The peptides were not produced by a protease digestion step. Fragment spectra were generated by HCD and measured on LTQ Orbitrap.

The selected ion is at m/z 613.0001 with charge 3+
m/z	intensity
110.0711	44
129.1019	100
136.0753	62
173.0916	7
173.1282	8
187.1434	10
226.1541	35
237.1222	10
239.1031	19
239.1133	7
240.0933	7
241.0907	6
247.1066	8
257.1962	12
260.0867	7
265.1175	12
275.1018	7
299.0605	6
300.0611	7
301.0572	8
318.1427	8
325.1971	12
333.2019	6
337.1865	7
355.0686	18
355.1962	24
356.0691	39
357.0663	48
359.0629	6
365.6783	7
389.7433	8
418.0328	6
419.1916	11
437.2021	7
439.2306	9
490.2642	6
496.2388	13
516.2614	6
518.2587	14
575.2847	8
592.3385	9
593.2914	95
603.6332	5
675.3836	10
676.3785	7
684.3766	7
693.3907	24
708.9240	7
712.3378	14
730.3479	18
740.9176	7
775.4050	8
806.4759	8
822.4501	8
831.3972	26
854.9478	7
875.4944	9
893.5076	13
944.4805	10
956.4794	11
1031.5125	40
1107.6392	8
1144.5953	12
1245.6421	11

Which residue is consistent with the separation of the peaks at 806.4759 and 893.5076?
The residue matching the gap of 87.0317 is serine (S), residue mass 87.0320.

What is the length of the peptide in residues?
A total of 16 residues.

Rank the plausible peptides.
1. KKATYTISITHPKEYG - 0.99

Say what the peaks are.
110.0711 -> Imm-H, 129.1019 -> b2++, 136.0753 -> Imm-Y, 173.0916 -> internal-AT, 226.1541 -> internal-PK, 237.1222 -> internal-TY-CO, 239.1031 -> y2, 239.1133 -> internal-TH, 247.1066 -> internal-TY-H2O, 257.1962 -> b2, 265.1175 -> internal-TY, 337.1865 -> internal-PKE-H2O, 355.1962 -> internal-PKE, 365.6783 -> y6++, 437.2021 -> internal-ATYT, 439.2306 -> internal-SITH, 496.2388 -> y4, 516.2614 -> y9++, 518.2587 -> internal-PKEY, 575.2847 -> y5-H2O, 592.3385 -> b5, 593.2914 -> y5, 675.3836 -> b6-H2O, 693.3907 -> b6, 712.3378 -> y6-H2O, 730.3479 -> y6, 806.4759 -> b7, 831.3972 -> y7, 854.9478 -> y15++, 875.4944 -> b8-H2O, 893.5076 -> b8, 944.4805 -> y8, 1031.5125 -> y9, 1107.6392 -> b10, 1144.5953 -> y10, 1245.6421 -> y11

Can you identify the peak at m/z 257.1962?
Identity of m/z 257.1962: b2 - the first 2 residues (KK), charge 1+.

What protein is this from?
Glutamyl aminopeptidase (ENPEP, Q07075), residues 239 to 254.